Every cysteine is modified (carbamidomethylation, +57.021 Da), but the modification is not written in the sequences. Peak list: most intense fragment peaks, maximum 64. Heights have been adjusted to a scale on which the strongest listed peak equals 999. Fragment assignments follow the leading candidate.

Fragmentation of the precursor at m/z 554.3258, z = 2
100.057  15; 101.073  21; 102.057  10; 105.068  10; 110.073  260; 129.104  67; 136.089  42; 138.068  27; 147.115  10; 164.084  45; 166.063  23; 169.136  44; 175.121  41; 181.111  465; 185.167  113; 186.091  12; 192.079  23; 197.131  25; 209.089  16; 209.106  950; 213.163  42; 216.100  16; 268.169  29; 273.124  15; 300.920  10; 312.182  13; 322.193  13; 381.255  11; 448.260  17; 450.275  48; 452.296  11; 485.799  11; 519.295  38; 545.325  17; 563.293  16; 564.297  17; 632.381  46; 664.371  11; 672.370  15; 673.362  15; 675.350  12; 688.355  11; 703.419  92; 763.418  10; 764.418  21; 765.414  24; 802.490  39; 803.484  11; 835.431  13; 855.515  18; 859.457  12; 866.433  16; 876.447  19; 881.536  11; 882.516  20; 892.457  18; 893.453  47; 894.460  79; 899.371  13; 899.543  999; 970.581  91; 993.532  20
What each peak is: 175.12 is y1+ | 448.26 is y4+ | 519.30 is y5+ | 632.38 is y6+ | 703.42 is y7+ | 802.49 is y8+ | 899.54 is y9+ | 450.28 is y9++ | 970.58 is y10+ | 485.80 is y10++ | 209.11 is b2+ | 881.54 is y9-H2O+ | 882.52 is y9-NH3+ | 181.11 is a2+ | 169.14 is int PV-CO | 197.13 is int PV | 268.17 is int APV | 381.26 is int PVAL | 452.30 is int PVALA | 110.07 is imm(H)
Possible sequences:
- HAPVALATTAR - confident
Modifications: none
Calculated mass: 1106.6196 Da
Explained intensity: 77%
Backbone bonds with an ion: 8 of 10
Source protein: FAD-dependent oxidoreductase (RAK27_10280, A0AAW9K4C9)
Protein positions: 293-303
Order not shown by the fragments: T8-A10

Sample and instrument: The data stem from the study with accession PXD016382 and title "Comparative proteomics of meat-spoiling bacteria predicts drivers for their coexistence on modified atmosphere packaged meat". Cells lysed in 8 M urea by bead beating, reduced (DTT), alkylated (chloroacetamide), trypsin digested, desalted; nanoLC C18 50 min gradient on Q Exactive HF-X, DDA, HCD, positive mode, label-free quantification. Conditions of this sample: material: bacterial cells; medium: meat simulation medium; time: exponential growth phase. Digestion protease: trypsin. The spectra come from Q Exactive HF-X, and fragmentation was by HCD.